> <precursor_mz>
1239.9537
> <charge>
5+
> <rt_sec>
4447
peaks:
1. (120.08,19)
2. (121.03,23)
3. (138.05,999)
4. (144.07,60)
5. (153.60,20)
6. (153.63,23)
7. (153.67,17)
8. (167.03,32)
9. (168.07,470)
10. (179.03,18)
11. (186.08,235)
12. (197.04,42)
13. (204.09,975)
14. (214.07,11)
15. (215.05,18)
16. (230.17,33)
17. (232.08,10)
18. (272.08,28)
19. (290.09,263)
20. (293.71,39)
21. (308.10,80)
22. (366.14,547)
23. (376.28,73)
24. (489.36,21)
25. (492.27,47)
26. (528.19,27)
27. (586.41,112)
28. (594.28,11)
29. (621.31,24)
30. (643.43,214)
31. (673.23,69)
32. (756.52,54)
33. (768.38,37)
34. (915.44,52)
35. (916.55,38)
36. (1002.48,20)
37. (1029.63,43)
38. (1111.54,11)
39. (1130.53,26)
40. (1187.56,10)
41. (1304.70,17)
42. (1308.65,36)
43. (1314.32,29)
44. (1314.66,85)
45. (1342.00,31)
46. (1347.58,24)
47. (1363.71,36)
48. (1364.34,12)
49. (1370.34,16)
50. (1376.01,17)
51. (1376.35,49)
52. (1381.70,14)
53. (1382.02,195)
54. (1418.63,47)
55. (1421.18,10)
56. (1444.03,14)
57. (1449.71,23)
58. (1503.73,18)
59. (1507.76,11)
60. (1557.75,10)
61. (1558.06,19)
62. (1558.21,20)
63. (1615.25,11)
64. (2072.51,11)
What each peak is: immonium F = 120.08, HexNAc fragment oxonium = 138.05, HexNAc fragment oxonium = 144.07, HexNAc-2H2O oxonium = 168.07, HexNAc-H2O oxonium = 186.08, HexNAc oxonium = 204.09, cleaved tag = 230.17, NeuGc-H2O oxonium = 290.09, y3(2+) = 293.71, NeuGc oxonium = 308.10, HexHexNAc oxonium = 366.14, y1 = 376.28, y2 = 489.36, b2 = 492.27, Hex2HexNAc oxonium = 528.19, y3 = 586.41, b3 = 621.31, y4 = 643.43, y5 = 756.52, b4 = 768.38, b5 = 915.44, y6 = 916.55, b6 = 1002.48, y7 = 1029.63, b15(2+) = 1111.54, b7 = 1130.53, b8 = 1187.56, y9 = 1304.70, Y0(3+) = 1314.32, Y0(3+)+i = 1314.66, b9 = 1347.58, Y1(3+) = 1382.02, b10 = 1418.63, Y2(3+) = 1449.71, Y3(3+) = 1503.73, Y4(3+) = 1557.75, Y1(2+) = 2072.51
Proposed peptide: [TMT6plex]-FDEFFSQGC[Carbamidomethyl]APGYEK[TMT6plex]N[Glycan:HexNAc4Hex7NeuGc1]STLC[Carbamidomethyl]DLC[Carbamidomethyl]IGPLK[TMT6plex] isolated at M+1 (confidence 90%)
PTMs: a TMT 6/10/11-plex tag on the N-terminus, carbamidomethylation on C9, a TMT 6/10/11-plex tag on K15, an N-glycan of composition HexNAc4Hex7NeuGc1 on N16, carbamidomethylation on C20, carbamidomethylation on C23 and a TMT 6/10/11-plex tag on K28
Cleavages seen: 18 of 27
Residues whose order the peaks leave open: F1-D2, P11-K15, N16-L19, C20-D21

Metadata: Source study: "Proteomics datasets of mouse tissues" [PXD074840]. The biological source of the sample is Mus musculus. Experimental condition: strain: C57BL/6N; sex: male and female mixed in TMT set. Protease for the digest: trypsin. The spectra come from Orbitrap Exploris 240, and fragmentation was by HCD.